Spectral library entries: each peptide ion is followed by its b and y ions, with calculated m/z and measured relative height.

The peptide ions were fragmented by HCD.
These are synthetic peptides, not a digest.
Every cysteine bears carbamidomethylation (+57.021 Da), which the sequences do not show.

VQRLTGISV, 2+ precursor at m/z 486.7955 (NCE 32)
118.09 32 y1
205.12 100 y2
228.13 4 b2
318.20 1 y3
328.20 5 b6++
384.24 8 b3
384.74 1 b7++
428.26 8 b8++
497.32 5 b4
598.37 12 b5
655.39 66 b6
745.46 11 y7
768.47 93 b7
855.50 27 b8
873.52 8 y8

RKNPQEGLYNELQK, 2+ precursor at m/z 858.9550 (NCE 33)
147.11 38 y1
275.17 62 y2
285.20 15 b2
388.26 54 y3
399.25 46 b3
462.26 8 b8++
517.30 15 y4
543.79 15 b9++
600.81 38 b10++
624.36 23 b5
631.34 23 y5
665.33 100 b11++
721.87 38 b12++
753.40 62 b6
785.90 31 b13++
794.40 15 y6
810.42 15 b7
923.51 46 b8
964.51 15 y8
1086.57 38 b9
1200.61 31 b10
1318.66 15 y11
1329.65 85 b11
1442.74 54 b12
1570.80 15 b13

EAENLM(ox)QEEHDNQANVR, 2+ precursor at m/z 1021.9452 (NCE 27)
175.12 75 y1
274.19 25 y2
388.23 50 y3
459.27 50 y4
557.26 25 b5
587.33 25 y5
701.37 100 y6
743.82 25 y12++
800.36 25 y13++
816.40 75 y7
857.38 75 y14++
921.91 50 y15++
953.45 100 y8
1082.50 75 y9
1211.54 50 y10
1339.60 50 y11